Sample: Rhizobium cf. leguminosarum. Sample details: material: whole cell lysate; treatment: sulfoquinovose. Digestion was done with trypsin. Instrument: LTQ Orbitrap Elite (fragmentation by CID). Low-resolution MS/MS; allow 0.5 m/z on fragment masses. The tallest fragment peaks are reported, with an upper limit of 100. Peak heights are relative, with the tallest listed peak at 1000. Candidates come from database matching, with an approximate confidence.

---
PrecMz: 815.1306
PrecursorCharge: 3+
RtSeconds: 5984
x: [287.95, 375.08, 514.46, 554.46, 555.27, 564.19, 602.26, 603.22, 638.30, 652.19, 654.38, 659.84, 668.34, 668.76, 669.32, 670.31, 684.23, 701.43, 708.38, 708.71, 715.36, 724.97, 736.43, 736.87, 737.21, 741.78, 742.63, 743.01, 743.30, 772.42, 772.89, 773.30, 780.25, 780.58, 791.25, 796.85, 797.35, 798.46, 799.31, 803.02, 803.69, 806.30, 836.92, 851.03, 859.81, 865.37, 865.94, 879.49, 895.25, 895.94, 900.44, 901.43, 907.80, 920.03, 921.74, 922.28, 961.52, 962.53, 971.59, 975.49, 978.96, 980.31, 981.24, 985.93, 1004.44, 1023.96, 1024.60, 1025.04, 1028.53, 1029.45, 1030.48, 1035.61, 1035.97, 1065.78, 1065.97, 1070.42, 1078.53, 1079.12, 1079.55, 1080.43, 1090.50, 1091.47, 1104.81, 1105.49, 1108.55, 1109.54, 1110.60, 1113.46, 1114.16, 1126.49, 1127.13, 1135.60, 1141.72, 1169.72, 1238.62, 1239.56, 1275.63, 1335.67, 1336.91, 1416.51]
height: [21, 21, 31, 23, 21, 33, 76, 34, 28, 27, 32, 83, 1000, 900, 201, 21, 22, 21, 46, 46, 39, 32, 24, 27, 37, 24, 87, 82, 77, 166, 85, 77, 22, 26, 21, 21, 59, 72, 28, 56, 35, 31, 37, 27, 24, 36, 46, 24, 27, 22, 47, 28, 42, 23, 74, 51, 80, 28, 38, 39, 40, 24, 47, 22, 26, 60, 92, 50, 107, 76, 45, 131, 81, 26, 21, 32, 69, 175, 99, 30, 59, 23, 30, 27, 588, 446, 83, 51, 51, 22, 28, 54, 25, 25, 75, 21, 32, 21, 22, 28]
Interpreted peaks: 602.26 = y5+; 715.36 = y6+ +L; 772.42 = y7+ +G; 900.44 = y8+ +Q; 971.59 = y9+ +A; 1028.53 = y10+ +G; 1238.62 = y12+ +PI; 1335.67 = y13+ +P; 668.34 = y13++; 1023.96 = y20++; 654.38 = b7+; 961.52 = b10+ +AHV; 1108.55 = b11+ +F; 736.87 = b15++; 772.89 = b16++ +A; 1078.53 = b22++; 1090.50 = b11-H2O+; 659.84 = y13-NH3++ or y13-H2O++; 901.43 = y8+ 13C; 962.53 = b10+ 13C; 1029.45 = y10+ 13C; 1091.47 = b11-H2O+ 13C; 1109.54 = b11+ 13C; 1239.56 = y12+ 13C
Best hit: VALIGEAAHVFPPIGAQGLNLSLR (99%)
Formula: C112H183N31O30 | Error: -1.9 ppm | Matched intensity: 44% | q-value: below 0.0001 | Measured neutral mass: 2442.370 Da | Order taken from the database: V1-I4, G5-A7, A8-V10, P13-I14, N20-S22, L23-R24